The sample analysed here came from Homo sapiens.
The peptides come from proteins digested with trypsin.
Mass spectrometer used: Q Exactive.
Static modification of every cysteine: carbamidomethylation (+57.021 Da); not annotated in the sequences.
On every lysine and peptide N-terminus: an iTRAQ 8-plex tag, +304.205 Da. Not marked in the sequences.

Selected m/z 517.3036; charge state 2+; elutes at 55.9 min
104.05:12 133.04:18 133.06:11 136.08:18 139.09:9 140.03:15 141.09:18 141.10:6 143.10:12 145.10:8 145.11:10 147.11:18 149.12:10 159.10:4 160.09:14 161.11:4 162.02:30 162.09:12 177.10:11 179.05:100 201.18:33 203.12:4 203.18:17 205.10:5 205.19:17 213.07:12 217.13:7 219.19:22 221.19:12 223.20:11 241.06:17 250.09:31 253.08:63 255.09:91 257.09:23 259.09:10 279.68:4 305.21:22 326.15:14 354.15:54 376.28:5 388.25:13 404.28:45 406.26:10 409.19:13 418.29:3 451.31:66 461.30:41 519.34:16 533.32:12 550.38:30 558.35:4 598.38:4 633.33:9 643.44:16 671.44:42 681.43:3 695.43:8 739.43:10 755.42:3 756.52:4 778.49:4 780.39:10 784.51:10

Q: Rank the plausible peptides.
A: VGPLLAC (very high)

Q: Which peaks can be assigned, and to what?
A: 133.04 [imm. C(cam)] | 179.05 [y1] | 250.09 [y2] | 305.21 [tag ion] | 376.28 [a1] | 404.28 [b1] | 461.30 [b2] | 558.35 [b3] | 643.44 [a4] | 671.44 [b4] | 756.52 [a5] | 784.51 [b5]

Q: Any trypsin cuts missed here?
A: It has none.

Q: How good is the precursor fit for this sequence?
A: The theoretical m/z is 517.3045, which gives an error of -1.7 ppm.

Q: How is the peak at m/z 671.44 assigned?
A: m/z 671.44: b4, the first 4 residues (VGPL), charge 1+.

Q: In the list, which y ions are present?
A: y1 and y2.